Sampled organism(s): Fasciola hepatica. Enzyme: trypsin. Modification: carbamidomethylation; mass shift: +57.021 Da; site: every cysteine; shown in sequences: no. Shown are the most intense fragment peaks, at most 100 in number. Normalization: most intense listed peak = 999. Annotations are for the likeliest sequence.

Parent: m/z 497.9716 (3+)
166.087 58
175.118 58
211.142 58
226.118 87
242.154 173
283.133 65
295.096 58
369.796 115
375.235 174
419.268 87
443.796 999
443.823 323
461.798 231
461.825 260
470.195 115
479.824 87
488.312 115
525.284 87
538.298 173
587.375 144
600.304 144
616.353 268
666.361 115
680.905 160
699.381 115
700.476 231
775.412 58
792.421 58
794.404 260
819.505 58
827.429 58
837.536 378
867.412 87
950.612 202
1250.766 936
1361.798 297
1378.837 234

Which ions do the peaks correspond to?
175.118,y1
242.154,b2
375.235,y3
419.268,y7++
488.312,y4
680.905,y13-H2O++
700.476,y6
775.412,b8-NH3
792.421,b8
819.505,y7-H2O
837.536,y7
950.612,y8
1250.766,y12
1361.798,y13-NH3
1378.837,y13

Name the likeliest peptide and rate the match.
IQGGSVIHLVLSLR
P(correct): 0.99
Alternative assignments: nothing close

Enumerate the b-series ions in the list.
b2 and b8.

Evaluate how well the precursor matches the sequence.
That is an error of -0.2 ppm, since the calculated m/z is 497.9717.

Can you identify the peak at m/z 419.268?
Peak m/z 419.268 -> y7++: the last 7 residues (HLVLSLR), charge 2+.